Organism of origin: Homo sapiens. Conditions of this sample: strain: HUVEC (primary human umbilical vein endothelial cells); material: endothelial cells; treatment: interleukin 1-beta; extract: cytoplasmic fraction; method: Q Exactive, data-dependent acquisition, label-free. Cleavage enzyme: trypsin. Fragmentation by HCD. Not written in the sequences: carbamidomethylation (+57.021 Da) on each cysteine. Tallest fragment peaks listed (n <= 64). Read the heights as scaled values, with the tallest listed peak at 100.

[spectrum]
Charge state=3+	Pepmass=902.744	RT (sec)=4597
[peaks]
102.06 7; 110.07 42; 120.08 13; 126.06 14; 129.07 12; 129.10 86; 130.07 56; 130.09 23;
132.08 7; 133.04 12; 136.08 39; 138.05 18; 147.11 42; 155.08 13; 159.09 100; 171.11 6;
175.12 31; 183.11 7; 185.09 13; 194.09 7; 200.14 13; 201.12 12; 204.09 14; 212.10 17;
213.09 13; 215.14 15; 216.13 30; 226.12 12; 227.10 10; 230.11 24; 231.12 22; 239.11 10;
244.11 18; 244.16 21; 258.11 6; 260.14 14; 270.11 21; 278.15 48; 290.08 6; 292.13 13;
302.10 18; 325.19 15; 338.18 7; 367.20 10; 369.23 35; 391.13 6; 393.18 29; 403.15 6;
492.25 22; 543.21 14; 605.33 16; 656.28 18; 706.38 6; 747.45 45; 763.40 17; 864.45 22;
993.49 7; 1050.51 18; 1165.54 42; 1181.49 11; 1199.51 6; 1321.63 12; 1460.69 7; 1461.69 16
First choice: AKHTQENCETWGVN(deam)GETGTLVDMK (99%)
Mods: deamidation on N14
Molecular formula: C112H176N32O42S2
Theoretical neutral mass: 2705.2061 Da
Cleavages seen: 14 of 23
Source protein: T-complex protein 1 subunit gamma (CCT3, P49368)
Taxon: Homo sapiens
Order not shown by the fragments: A1-K2, H3-T10, G12-V13
Fragment assignments: 147.11 is y1, 278.15 is y2, 393.18 is y3, 492.25 is y4, 605.33 is y5, 706.38 is y6, 763.40 is y7, 864.45 is y8, 993.49 is y9, 1050.51 is y10, 1165.54 is y11, 1321.63 is y13, 200.14 is b2, 1199.51 is b10, 129.10 is y1-H2O, 130.09 is y1-NH3, 260.14 is y2-H2O, 183.11 is b2-NH3, 1181.49 is b10-H2O, 302.10 is N(deam)GE internal, 391.13 is CET internal, 403.15 is N(deam)GET internal, 102.06 is E immonium, 110.07 is H immonium, 133.04 is C(cam) immonium, 159.09 is W immonium